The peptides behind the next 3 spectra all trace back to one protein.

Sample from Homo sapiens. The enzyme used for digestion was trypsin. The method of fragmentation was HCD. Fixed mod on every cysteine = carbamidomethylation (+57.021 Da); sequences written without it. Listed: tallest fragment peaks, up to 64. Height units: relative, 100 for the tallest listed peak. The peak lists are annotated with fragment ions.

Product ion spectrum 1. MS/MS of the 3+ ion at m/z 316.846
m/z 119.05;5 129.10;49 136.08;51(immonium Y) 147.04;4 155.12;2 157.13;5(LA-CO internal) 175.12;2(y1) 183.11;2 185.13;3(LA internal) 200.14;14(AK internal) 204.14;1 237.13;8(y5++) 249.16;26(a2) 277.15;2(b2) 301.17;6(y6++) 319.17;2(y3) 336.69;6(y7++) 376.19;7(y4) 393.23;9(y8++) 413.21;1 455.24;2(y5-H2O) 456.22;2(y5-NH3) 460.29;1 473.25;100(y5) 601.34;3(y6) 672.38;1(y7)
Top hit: YLAKPGGSR (firm, 99%)

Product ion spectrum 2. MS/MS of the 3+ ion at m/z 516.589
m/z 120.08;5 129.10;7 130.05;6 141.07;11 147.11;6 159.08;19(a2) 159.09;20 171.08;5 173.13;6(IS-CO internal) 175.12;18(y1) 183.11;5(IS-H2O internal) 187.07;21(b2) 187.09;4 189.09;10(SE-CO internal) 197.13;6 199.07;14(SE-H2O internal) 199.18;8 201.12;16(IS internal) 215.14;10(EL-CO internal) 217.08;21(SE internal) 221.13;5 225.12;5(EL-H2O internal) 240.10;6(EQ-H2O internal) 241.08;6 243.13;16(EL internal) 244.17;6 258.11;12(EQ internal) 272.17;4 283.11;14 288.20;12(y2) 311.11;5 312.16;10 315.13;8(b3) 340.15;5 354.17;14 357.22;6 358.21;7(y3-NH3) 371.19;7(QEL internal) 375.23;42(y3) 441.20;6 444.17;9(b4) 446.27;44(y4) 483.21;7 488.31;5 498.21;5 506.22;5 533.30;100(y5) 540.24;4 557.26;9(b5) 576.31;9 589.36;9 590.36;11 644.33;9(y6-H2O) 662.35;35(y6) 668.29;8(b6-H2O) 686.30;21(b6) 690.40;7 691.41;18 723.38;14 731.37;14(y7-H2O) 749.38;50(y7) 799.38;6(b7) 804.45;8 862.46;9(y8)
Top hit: GEQELEISESASLR (firm, 99%)

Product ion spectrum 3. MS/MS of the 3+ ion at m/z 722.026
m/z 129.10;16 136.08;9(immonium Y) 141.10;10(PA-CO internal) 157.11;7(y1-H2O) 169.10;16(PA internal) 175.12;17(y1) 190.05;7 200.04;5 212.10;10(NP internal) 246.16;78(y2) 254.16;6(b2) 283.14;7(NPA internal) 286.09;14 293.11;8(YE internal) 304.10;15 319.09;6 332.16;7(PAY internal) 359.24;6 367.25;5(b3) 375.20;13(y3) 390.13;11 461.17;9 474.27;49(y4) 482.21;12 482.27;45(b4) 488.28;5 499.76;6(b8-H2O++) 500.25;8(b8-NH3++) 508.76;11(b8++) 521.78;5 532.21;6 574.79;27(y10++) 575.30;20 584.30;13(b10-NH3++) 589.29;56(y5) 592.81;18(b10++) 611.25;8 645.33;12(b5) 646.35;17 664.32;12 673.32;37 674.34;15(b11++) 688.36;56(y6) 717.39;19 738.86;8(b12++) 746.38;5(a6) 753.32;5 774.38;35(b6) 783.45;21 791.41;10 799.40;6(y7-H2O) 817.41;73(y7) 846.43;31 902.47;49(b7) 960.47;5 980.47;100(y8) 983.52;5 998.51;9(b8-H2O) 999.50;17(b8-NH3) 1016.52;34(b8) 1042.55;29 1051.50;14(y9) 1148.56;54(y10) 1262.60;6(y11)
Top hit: RPLDYEKNPAYEVDVQ(deam)AR (firm, 99%)

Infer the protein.
Protocadherin-12 (PCDH12, Q9NPG4).

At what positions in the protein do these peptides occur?
GEQELEISESASLR (138-151), RPLDYEKNPAYEVDVQAR (308-325), YLAKPGGSR (985-993).

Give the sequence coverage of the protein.
Sequence coverage: 41/1184 residues, 3%.